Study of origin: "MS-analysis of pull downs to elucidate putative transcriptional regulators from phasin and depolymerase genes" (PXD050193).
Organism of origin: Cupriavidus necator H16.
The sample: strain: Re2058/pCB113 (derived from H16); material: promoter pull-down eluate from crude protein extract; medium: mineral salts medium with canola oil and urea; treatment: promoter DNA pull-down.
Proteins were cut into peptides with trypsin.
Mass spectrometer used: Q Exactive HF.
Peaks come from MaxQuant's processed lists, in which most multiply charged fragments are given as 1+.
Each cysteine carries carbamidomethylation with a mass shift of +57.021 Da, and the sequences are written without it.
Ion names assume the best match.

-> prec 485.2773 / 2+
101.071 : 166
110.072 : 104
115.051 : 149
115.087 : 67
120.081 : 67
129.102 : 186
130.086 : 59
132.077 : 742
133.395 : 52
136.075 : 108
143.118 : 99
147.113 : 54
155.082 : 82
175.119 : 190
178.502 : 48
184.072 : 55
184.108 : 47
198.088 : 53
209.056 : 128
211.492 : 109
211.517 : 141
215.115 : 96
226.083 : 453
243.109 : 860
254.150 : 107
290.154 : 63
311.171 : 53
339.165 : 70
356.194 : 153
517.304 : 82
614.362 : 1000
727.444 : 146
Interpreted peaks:
101.071,imm Q
155.082,int(PG)
175.119,y1
215.115,a2
226.083,b2-NH3
243.109,b2
254.150,int(PGV)
339.165,b3-NH3
356.194,b3
614.362,y6
727.444,y7
Putative peptide: NQLPGVVSR
Est. probability: 99%
Close rivals: none
Modifications: none; Molecular formula: C41H72N14O13; Matched intensity: 57%; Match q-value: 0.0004; Protein: LysR family transcriptional regulator (H16_A0672, Q0KDV1); Residues: 201-209; Species: Cupriavidus necator; Residues whose order the peaks leave open: N1-Q2, P4-S8